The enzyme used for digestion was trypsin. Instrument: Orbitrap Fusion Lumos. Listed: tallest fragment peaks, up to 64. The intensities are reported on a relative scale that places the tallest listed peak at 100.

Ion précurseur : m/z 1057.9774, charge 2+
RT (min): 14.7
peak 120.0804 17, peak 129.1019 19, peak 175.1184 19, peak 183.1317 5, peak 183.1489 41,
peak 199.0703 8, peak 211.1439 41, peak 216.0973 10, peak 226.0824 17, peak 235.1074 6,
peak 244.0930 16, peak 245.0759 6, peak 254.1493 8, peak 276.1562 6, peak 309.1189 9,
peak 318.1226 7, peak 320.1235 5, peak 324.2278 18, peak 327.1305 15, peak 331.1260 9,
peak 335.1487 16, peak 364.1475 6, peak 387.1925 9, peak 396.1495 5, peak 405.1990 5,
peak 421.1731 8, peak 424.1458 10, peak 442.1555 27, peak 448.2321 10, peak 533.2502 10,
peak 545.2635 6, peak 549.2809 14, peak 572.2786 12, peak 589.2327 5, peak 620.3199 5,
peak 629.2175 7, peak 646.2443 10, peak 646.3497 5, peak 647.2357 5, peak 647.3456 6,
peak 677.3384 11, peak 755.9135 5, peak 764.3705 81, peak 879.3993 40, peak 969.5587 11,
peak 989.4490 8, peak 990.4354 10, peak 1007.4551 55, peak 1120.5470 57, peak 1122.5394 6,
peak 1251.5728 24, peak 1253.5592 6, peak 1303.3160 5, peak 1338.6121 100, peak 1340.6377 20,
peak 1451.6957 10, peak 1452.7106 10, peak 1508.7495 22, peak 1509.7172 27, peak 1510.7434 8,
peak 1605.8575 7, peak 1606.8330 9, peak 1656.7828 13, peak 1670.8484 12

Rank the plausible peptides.
1) ENTDFGLSMLQDSGATLC[Carbamidomethyl]R, probability 99%

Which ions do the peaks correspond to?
{"y12": 1338.6121, "y7": 764.3705, "y10": 1120.5470, "y9": 1007.4551, "y8": 879.3993, "b4-H2O": 442.1555, "y11": 1251.5728, "y1": 175.1184, "imm(F)": 120.0804, "b2-H2O": 226.0824, "y2": 335.1487, "b2": 244.0930, "b3-H2O": 327.1305, "y4": 549.2809, "y6": 677.3384, "y13 isotope": 1452.7106, "y9-NH3": 990.4354, "a2": 216.0973, "b6-H2O": 646.2443, "y3": 448.2321, "y13": 1451.6957, "internal NTD": 331.1260, "internal TDFG": 421.1731, "y9-H2O": 989.4490, "y2-NH3": 318.1226, "internal TDF": 364.1475, "b6-NH3": 647.2357, "internal DFG": 320.1235, "y5": 620.3199}

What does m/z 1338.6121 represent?
For m/z 1338.6121, the assignment is y12: the last 12 residues (SMLQDSGATLCR), charge 1+.

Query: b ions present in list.
b2.

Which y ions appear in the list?
y1, y2, y3, y4, y5, y6, y7, y8, y9, y10, y11, y12 and y13.

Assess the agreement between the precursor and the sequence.
Calculated m/z: 1057.9777; error: -0.3 ppm.